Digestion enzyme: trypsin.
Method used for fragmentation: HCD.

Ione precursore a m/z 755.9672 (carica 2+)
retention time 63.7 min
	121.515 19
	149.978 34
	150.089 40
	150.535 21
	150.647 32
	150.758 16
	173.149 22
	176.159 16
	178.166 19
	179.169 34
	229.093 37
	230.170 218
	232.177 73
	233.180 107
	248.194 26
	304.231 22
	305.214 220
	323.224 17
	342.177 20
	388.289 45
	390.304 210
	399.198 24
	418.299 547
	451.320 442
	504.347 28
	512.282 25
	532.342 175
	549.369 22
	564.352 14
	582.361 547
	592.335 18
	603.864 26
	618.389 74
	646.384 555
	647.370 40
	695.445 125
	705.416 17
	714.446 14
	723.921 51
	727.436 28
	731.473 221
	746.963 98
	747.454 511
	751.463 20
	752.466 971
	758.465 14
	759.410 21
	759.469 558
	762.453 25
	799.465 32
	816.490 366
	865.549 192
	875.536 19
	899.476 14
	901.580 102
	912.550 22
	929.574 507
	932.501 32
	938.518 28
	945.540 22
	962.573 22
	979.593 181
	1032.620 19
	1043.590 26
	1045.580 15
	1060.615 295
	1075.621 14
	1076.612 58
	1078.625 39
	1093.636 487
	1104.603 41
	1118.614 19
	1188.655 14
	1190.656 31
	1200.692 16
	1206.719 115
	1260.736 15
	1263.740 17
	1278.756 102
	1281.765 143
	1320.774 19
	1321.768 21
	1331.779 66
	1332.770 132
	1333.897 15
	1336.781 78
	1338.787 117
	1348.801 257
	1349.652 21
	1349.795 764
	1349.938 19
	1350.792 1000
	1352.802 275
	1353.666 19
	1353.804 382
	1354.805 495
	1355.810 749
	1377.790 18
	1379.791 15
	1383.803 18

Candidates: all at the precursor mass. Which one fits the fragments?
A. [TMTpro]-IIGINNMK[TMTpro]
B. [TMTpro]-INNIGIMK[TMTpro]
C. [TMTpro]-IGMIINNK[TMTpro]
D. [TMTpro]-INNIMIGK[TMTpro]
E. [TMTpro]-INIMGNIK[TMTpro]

Candidate B: [TMTpro]-INNIGIMK[TMTpro].

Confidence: 99%
Peak annotations: 229.093 is NN internal, 305.214 is tag ion, 342.177 is NNI internal, 390.304 is a_1+, 399.198 is NNIG internal, 418.299 is b_1+, 451.320 is y_1+, 504.347 is a_2+, 532.342 is b_2+, 564.352 is y_2-H2O+, 582.361 is y_2+, 618.389 is a_3+, 646.384 is b_3+, 695.445 is y_3+, 731.473 is a_4+, 746.963 is precursor-H2O++, 747.454 is precursor-NH3++, 752.466 is y_4+, 759.469 is b_4+, 799.465 is b_5-NH3+, 816.490 is b_5+, 865.549 is y_5+, 901.580 is a_6+, 912.550 is b_6-NH3+, 929.574 is b_6+, 962.573 is y_6-NH3+, 979.593 is y_6+, 1032.620 is a_7+, 1043.590 is b_7-NH3+, 1060.615 is b_7+, 1076.612 is y_7-NH3+, 1093.636 is y_7+